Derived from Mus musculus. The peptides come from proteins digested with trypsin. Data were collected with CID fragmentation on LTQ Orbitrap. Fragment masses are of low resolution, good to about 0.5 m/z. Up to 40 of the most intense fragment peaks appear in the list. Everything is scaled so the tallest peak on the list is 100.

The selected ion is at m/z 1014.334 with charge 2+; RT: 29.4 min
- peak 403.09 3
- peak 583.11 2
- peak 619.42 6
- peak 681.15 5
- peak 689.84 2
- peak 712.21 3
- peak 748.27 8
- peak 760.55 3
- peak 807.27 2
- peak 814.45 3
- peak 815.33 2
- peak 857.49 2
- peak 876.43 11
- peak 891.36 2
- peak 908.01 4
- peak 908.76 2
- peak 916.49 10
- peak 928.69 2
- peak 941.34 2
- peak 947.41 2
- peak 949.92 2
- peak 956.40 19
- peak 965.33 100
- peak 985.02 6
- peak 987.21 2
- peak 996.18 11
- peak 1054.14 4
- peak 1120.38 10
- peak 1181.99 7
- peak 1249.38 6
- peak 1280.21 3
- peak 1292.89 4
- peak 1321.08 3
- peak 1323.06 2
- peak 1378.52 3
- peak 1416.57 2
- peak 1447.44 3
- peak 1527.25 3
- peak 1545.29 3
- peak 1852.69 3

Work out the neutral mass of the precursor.
Subtract 1.00728 from the m/z and multiply the result by 2: 2026.653 Da.

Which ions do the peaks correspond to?
- 403.09: y3 +EVR
- 748.27: y6 +ESE
- 876.43: y7 +Q
- 1120.38: y9 +DE
- 1249.38: y10 +E
- 1378.52: y11 +E
- 689.84: y11^2
- 908.01: b7
- 1280.21: b10 +DEQ
- 987.21: y8-H2O
- 1447.44: y12-H3PO4
- 681.15: b6-H3PO4
- 1054.14: b9-H3PO4
- 1527.25: b13-H3PO4
- 965.33: p-H3PO4^2

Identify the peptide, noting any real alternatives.
ADS[Phospho]ES[Phospho]EEDEQESEEVR 99%